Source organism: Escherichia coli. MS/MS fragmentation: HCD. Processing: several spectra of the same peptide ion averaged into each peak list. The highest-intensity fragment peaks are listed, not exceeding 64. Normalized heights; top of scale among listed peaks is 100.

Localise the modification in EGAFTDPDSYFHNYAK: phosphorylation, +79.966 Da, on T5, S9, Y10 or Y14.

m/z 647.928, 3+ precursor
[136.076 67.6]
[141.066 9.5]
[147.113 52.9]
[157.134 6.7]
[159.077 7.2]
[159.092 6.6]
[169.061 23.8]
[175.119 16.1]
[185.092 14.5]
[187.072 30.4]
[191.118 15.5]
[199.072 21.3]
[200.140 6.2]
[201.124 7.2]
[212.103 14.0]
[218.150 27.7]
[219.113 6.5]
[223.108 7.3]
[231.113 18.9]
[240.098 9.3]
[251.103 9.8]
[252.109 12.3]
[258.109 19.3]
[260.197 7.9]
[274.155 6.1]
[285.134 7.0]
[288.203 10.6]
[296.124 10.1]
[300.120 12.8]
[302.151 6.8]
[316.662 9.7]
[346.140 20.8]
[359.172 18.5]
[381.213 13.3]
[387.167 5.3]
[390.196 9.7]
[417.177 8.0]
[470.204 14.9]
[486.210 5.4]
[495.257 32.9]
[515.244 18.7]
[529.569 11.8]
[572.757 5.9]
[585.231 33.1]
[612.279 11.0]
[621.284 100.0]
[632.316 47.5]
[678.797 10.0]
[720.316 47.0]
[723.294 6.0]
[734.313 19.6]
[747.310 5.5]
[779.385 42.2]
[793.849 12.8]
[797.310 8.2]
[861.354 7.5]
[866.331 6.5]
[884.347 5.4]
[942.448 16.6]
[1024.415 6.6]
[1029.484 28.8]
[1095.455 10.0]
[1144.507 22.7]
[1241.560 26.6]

T5 is the modified position, so the peptide reads EGAFT[Phospho]DPDSYFHNYAK. Ion evidence (y10(2+) at 621.284, y8 at 1029.484 and y10 at 1241.560) fits T5, not S9. When tested against y10(2+) at 621.284, y8 at 1029.484 and y10 at 1241.560, the placement at T5 holds and the placement at Y10 does not. For y10(2+) at 621.284, y5 at 632.316 and y6 at 779.385, T5 gives a match and placement on Y14 gives none.

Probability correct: 99%
Fragment ions: y1 +K 147.113 | y2 +A 218.150 | y3 +Y 381.213 | y4 +N 495.257 | y5 +H 632.316 | y5(2+) 316.662 | y6 +F 779.385 | y6(2+) 390.196 | y7 +Y 942.448 | y8 +S 1029.484 | y8(2+) 515.244 | y9 +D 1144.507 | y9(2+) 572.757 | y10 +P 1241.560 | y10(2+) 621.284 | y11(2+) +D 678.797 | b2 +EG 187.072 | b3 +A 258.109 | y2-H2O 200.140 | y2-NH3 201.124 | y10-H2O(2+) 612.279 | y12-H3PO4(2+) 720.316 | y13-H3PO4(2+) 793.849 | b2-H2O 169.061 | b3-H2O 240.098 | b4-H2O 387.167 | a2 159.077 | internal AF-CO 191.118 | internal AF 219.113 | internal SY-CO 223.108 | internal SY 251.103 | internal HN 252.109 | internal FH 285.134 | internal PDS 300.120 | internal HNYA 486.210 | internal PDSYFH 747.310 | Y immonium 136.076